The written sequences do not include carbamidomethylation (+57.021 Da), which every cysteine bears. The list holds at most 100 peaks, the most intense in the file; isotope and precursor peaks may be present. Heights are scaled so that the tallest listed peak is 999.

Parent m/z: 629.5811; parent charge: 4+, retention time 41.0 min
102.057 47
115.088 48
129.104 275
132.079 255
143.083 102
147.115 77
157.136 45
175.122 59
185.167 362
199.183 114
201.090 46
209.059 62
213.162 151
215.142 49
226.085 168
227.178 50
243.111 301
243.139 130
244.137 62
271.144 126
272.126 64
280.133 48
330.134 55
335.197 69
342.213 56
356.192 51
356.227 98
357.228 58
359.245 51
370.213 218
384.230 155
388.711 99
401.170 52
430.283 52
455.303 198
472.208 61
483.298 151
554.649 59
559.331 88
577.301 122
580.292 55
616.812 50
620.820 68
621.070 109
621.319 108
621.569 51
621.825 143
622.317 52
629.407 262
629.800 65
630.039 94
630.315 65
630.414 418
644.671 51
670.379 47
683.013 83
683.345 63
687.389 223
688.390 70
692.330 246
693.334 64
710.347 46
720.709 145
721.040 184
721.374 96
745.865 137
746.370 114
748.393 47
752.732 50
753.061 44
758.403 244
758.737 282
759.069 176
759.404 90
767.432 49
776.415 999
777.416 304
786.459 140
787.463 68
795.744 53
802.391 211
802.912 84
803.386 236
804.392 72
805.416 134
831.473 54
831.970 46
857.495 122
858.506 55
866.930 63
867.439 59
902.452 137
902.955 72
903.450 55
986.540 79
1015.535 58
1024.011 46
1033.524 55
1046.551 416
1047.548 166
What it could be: {"NQLLDKAELAEKDNQLDNQSTK": "99%"}
Calculated mass: 2514.2562 Da
Precursor mass error: +15.5 ppm
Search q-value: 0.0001
Protein's organism: Carnobacterium maltaromaticum
Stretches of unproven order: N1-Q2, E8-L9, E11-Q15, N18-Q19, S20-T21
Assignments: y1+ at 147.115 | y3+ at 335.197 | y5+ at 577.301 | y6+ at 692.330 | y7+ at 805.416 | y12++ at 710.347 | y13++ at 745.865 | y15++ at 866.930 | y16++ at 902.452 | y17+++ at 644.671 | y18++ at 1024.011 | y18+++ at 683.013 | y19+++ at 720.709 | y20+++ at 758.403 | b2+ at 243.111 | b3+ at 356.192 | y1-H2O+ at 129.104 | b2-NH3+ at 226.085 | imm E at 102.057 | y18+++ iso1 at 683.345 | y6+ iso1 at 693.334 | y19+++ iso1 at 721.040 | y19+++ iso2 at 721.374 | y13++ iso1 at 746.370 | y20+++ iso1 at 758.737 | y20+++ iso2 at 759.069 | y20+++ iso3 at 759.404 | y15++ iso1 at 867.439 | y16++ iso1 at 902.955 | y16++ iso2 at 903.450

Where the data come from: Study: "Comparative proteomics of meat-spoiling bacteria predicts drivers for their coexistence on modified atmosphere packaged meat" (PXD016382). Recorded for this sample: material: bacterial cells; medium: meat simulation medium; time: exponential growth phase. Proteolytic enzyme: trypsin. Spectra from Q Exactive HF-X, fragmentation method HCD.